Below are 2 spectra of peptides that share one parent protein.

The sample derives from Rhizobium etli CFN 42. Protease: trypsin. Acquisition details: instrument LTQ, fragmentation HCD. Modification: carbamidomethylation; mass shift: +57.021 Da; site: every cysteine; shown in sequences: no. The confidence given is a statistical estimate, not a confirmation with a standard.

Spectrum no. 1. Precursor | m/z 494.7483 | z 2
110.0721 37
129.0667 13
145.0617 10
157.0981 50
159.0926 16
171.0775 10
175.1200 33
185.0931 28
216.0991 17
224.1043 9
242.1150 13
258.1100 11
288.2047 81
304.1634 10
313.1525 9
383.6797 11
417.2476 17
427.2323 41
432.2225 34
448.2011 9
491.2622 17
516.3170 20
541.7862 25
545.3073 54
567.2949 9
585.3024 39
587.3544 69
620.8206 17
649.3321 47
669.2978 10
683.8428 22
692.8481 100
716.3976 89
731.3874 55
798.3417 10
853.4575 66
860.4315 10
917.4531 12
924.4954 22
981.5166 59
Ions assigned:
175.12 → y_1
304.16 → y_2
432.22 → y_3
545.31 → y_4
731.39 → y_5
860.43 → y_6
917.45 → y_7
129.07 → b_2
258.11 → b_3
159.09 → immonium W
Rank 1: AGEWLQER (99%)

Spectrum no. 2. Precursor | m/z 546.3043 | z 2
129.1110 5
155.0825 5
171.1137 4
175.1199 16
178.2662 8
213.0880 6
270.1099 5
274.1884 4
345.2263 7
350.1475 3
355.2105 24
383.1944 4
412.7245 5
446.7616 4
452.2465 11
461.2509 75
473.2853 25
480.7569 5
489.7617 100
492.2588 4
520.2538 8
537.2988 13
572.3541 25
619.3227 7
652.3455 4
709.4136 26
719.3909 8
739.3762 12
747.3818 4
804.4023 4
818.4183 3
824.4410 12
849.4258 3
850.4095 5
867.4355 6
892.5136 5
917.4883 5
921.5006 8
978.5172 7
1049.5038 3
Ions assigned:
175.12 → y_1
274.19 → y_2
345.23 → y_3
473.29 → y_4
572.35 → y_5
709.41 → y_6
355.21 → y_6^2
824.44 → y_7
412.72 → y_7^2
921.50 → y_8
461.25 → y_8^2
978.52 → y_9
489.76 → y_9^2
171.11 → b_2
383.19 → b_4
520.25 → b_5
619.32 → b_6
747.38 → b_7
818.42 → b_8
917.49 → b_9
452.25 → y_8-18^2
480.76 → y_9-18^2
492.26 → a_5
719.39 → a_7
537.30 → parent-18^2
155.08 → internal GP
213.09 → internal PD
270.11 → internal GPD
350.15 → internal PDH
Rank 1: LGPDHVQAVR (99%)

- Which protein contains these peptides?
  non-specific protein-tyrosine kinase (pssP, Q2K589).

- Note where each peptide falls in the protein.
  AGEWLQER (219-226), LGPDHVQAVR (331-340).

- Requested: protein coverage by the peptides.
  Out of 758 residues, 18; that is 2%.